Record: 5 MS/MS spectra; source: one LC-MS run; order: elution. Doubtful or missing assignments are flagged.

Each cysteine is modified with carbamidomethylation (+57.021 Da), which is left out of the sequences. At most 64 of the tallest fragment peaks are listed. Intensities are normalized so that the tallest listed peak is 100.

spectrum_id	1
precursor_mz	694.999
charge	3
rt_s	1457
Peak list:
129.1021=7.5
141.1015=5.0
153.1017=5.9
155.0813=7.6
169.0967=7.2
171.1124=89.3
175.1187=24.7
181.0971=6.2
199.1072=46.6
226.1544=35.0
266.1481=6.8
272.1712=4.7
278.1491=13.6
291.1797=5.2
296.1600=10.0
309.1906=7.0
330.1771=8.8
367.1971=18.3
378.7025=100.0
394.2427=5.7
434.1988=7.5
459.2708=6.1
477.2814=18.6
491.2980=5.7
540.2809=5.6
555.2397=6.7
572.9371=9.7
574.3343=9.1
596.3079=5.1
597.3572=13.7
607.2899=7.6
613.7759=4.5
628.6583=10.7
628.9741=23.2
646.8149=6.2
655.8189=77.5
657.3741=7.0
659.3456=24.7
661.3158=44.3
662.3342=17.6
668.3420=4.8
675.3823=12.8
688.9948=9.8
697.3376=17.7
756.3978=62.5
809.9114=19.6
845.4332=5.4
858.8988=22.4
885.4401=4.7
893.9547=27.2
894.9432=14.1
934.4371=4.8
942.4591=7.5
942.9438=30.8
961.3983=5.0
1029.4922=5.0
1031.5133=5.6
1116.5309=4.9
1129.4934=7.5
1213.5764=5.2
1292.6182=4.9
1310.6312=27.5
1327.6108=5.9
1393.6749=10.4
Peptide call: TPPAPKT(+79.97)PPSSGEPPKSGDR 99%
Intensity explained: 82%
Protein match: Microtubule-associated protein tau (MAPT, P10636)
Residues: 492-511
Peak labels:
mz,ion
141.1015,int(PA-CO)
169.0967,int(PA)
171.1124,a2
175.1187,y1
181.0971,b2-H2O
199.1072,b2
226.1544,int(PK)
266.1481,int(PPA)
278.1491,b3-H2O
296.1600,b3
330.1771,y6++
367.1971,b4
378.7025,y7++
394.2427,int(PAPK)
434.1988,y4
491.2980,int(PPAPK)
555.2397,int(PPSSGE)
574.3343,b6-H2O
607.2899,y12++
646.8149,y13-H2O++
655.8189,y13++
659.3456,y6
661.3158,y19+++
662.3342,parent-H3PO4+++
675.3823,b7-H3PO4
688.9948,parent-H2O+++
697.3376,y14-H3PO4++
756.3978,y7
809.9114,y16-H3PO4++
845.4332,y17-H3PO4++
858.8988,y16++
885.4401,y8
893.9547,y18-H3PO4++
934.4371,y18-NH3++
942.4591,y9
942.9438,y18++
1029.4922,y10
1116.5309,y11
1213.5764,y12
1292.6182,y13-H2O
1310.6312,y13
1393.6749,y14-H3PO4

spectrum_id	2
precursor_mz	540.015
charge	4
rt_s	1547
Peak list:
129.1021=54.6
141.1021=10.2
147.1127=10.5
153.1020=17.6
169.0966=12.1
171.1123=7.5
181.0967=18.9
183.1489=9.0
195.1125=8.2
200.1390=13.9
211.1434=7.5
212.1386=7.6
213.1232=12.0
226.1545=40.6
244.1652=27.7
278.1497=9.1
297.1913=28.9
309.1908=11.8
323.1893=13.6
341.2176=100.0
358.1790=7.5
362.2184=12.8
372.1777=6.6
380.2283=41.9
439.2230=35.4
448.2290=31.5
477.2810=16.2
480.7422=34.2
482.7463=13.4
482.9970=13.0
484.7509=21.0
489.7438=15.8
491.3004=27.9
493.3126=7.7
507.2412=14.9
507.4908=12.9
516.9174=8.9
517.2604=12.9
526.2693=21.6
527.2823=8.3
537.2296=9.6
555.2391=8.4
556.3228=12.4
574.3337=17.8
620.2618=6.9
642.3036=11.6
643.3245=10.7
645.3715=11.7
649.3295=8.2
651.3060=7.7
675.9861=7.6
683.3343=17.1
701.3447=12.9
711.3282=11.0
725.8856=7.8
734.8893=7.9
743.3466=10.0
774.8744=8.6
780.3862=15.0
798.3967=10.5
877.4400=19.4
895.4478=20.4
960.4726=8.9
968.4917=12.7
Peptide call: IPAKT(+79.97)PPAPKT(+79.97)PPSSGEPPK 98%
Intensity explained: 49%
Protein match: Microtubule-associated protein tau (MAPT, P10636)
Residues: 488-507
Peak labels:
mz,ion
129.1021,y1-H2O
147.1127,y1
171.1123,y3++
183.1489,a2
211.1434,b2
226.1545,y2-H2O
244.1652,y2
297.1913,int(PAK)
341.2176,y3
439.2230,y9-H2O++
448.2290,y9++
489.7438,y10-H3PO4++
493.3126,b5-H3PO4
527.2823,y5
555.2391,int(PPSSGE)
642.3036,y12-H2O++
651.3060,y12++
683.3343,y7-H2O
701.3447,y7
734.8893,y15-H3PO4++
774.8744,y15-H2O++
780.3862,y8-H2O
798.3967,y8
877.4400,y9-H2O
895.4478,y9

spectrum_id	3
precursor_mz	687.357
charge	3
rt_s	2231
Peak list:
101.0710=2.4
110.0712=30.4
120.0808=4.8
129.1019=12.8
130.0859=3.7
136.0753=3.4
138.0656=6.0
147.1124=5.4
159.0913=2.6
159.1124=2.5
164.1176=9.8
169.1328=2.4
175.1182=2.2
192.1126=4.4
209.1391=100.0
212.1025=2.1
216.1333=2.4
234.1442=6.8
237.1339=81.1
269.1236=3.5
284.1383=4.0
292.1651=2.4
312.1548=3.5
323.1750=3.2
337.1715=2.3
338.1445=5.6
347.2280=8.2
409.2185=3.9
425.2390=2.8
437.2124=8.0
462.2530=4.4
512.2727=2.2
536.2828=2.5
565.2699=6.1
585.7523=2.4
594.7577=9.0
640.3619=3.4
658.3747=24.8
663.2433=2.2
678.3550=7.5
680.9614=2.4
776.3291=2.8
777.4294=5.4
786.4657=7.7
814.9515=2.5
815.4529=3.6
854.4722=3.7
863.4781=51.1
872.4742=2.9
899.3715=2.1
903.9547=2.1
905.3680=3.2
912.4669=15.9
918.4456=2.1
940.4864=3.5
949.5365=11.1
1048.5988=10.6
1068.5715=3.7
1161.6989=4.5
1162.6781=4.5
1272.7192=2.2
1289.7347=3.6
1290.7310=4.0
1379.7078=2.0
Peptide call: HVPGGGS(+79.97)VQIVYKPVDLSK 99%
Intensity explained: 77%
Protein match: Microtubule-associated protein tau (MAPT, P10636)
Residues: 616-634
Peak labels:
mz,ion
101.0710,immonium Q
110.0712,immonium H
129.1019,y1-H2O
130.0859,y1-NH3
136.0753,immonium Y
147.1124,y1
209.1391,a2
212.1025,int(PGG)
216.1333,y2-H2O
234.1442,y2
237.1339,b2
269.1236,int(PGGG)
292.1651,int(YK)
312.1548,int(PVD)
337.1715,b8-H3PO4++
347.2280,y3
425.2390,int(PVDL)
462.2530,y4
512.2727,int(PVDLS)
640.3619,y6-H2O
658.3747,y6
786.4657,y7
814.9515,y16-H3PO4++
815.4529,y16-H3PO4++ isotope
863.4781,y17-H3PO4++
899.3715,b9
903.9547,y17-NH3++
912.4669,y17++
949.5365,y8
1048.5988,y9
1272.7192,y11-NH3
1289.7347,y11
1290.7310,y11 isotope

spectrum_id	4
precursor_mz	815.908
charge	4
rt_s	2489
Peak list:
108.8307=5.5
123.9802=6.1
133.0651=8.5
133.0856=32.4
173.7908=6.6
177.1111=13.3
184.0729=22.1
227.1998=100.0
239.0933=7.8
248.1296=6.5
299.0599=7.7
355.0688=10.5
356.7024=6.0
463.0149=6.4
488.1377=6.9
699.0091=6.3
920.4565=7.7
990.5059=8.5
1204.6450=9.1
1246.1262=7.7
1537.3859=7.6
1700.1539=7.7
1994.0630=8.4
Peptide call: unidentified

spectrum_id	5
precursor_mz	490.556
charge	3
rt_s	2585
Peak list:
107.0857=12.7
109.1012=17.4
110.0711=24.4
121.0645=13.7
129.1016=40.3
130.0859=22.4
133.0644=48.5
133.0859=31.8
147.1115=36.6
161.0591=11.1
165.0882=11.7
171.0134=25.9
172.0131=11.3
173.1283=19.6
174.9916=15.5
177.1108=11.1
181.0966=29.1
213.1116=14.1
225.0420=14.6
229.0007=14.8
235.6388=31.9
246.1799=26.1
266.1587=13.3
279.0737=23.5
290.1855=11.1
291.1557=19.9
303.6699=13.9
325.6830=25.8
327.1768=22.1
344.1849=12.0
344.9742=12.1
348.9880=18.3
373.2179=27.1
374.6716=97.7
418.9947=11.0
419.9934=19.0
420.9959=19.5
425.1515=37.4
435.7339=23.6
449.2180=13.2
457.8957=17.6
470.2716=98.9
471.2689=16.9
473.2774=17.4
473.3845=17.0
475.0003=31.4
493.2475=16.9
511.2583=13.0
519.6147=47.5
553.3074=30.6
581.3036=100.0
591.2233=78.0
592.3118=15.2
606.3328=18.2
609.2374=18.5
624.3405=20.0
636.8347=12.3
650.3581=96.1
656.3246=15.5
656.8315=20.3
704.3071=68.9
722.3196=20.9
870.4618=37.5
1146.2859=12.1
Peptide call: SRT(+79.97)PSLPT(+79.97)PPTR 70%; S(+79.97)RTPSLPT(+79.97)PPTR 20%
The peaks do not settle the modification site.
Protein match: Microtubule-associated protein tau (MAPT, P10636)
Residues: 527-538
Peak labels, assuming the first:
mz,ion
235.6388,y4++
279.0737,int(T(+79.97)P)
325.6830,y6-H3PO4++
327.1768,b3-H3PO4
373.2179,y3
374.6716,y6++
425.1515,b3
457.8957,parent-H3PO4+++
470.2716,y4
511.2583,b5-H3PO4
553.3074,y5-H3PO4
591.2233,b5-H2O
609.2374,b5
624.3405,b6-H3PO4
650.3581,y6-H3PO4
704.3071,b6-H2O
722.3196,b6

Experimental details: The sample was sourced from Homo sapiens. Sample conditions: material: recombinant tau 0N4R protein; genotype: wild type tau; treatment: PKA then SAPK4 phosphorylation. Peptides were produced with trypsin as the protease. Tandem mass spectra were obtained on Q Exactive.